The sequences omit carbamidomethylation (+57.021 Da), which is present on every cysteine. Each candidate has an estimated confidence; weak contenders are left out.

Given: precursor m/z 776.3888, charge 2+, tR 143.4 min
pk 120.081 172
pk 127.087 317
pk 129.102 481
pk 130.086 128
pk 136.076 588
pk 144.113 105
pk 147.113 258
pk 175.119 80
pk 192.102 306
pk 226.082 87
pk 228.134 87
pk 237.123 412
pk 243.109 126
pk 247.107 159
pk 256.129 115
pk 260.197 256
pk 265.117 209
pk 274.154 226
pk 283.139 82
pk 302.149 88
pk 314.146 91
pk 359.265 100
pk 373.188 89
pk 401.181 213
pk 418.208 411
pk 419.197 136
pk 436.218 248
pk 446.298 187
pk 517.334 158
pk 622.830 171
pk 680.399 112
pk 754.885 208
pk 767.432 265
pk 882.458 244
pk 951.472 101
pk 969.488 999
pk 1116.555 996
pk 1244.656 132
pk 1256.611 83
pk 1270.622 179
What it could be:
#1 (carb)-YTKFSDSYASVIK (confident)
Elemental formula: C71H106N16O23 | Matched intensity: 65% | Backbone bonds with an ion: 11 of 12 | Observed mass: 1550.763 Da | Order not fixed by the main ion series: Y1-T2
Fragment annotation: F immonium (120.081), y1-H2O (129.102), y1-NH3 (130.086), Y immonium (136.076), y1 (147.113), y2 (260.197), y3 (359.265), b3-H2O (418.208), b3-NH3 (419.197), b3 (436.218), y4 (446.298), y5 (517.334), y11 2+ (622.830), y6 (680.399), y7 (767.432), y8 (882.458), y9-H2O (951.472), y9 (969.488), y10 (1116.555), y11 (1244.656)

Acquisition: The sample analysed here came from Homo sapiens. Recorded for this sample: strain: LoVo. The proteins underwent trypsin digestion. Acquired with HCD fragmentation.